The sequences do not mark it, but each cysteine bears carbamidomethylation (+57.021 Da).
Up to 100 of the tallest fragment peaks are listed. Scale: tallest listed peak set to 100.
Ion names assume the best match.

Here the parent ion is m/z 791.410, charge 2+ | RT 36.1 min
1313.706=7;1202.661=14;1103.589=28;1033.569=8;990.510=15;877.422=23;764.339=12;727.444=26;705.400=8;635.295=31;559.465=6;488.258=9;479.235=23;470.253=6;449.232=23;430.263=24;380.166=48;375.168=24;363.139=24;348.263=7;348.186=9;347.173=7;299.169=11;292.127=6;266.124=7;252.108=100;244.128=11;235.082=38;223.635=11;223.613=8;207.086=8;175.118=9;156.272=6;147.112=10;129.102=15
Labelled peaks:
147.11: y1
348.19: y4
449.23: y5
635.30: y7
764.34: y8
877.42: y9
990.51: y10
1103.59: y11
1202.66: y12
252.11: b2
380.17: b3
479.24: b4
705.40: b6
129.10: y1-H2O
235.08: b2-NH3
363.14: b3-NH3
266.12: HQ internal
Likeliest peptide: NHQVLIIEGETGSGK
Match probability: 0.99
Theoretical neutral mass: 1580.8158 Da | Share of listed intensity explained: 69% | Cleavages seen: 10 of 14 | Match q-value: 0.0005 | Precursor neutral mass: 1580.805 Da | Cleavage: one end was not made by the enzyme | Residues the ladder does not order: N1-H2, G9-E10, G12-G14

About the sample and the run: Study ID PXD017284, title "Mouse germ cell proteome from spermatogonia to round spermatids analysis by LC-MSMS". The origin of the sample is Mus musculus. Sample details: material: male germ cells; fraction: fraction 5. The protease used was trypsin. The instrument was Q Exactive HF, and the fragmentation method was HCD.